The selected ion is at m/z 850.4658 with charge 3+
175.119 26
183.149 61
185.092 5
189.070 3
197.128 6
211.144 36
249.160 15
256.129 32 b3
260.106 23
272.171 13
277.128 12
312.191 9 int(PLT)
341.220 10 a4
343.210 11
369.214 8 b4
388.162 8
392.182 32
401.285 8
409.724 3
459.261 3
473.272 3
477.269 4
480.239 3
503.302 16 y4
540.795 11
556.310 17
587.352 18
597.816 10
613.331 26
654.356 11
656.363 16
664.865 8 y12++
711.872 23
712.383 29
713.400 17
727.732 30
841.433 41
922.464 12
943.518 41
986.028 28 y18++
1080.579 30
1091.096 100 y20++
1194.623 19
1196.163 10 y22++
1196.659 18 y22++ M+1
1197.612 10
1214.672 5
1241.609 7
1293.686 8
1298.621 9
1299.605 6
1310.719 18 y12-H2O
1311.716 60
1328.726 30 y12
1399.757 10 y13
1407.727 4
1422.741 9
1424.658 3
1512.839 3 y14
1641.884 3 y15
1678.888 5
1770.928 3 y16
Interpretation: SAPLPLTVEELAPAKGITEEPMKK
Match probability: 0.90
Formula: C114H193N27O36S
Calculated monoisotopic mass: 2548.3822 Da
Precursor mass error: -2.6 ppm
Bond coverage: 10 of 23
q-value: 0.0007
Source protein: MKIAA0670 protein (Acin1, Q80TU6)
Position in protein: 466-489
Neutral mass: 2548.376 Da
Residues the ladder does not order: S1-A2, P5-L6, T7-V8, P13-E20, P21-K24
Probably co-isolated: LYDLNHNEIGELIR, 2+, precursor 849.94. Ions: y1 175.119, b3 392.182, y3 401.285, y5 587.352, y8 943.518, y9 1080.579, y10 1194.623, y12 1422.741

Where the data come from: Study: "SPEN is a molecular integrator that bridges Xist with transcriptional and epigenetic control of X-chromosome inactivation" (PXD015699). Source organism: Mus musculus. The protein sample was treated with trypsin for digestion. Fragmentation by HCD; spectra measured on Q Exactive HF-X.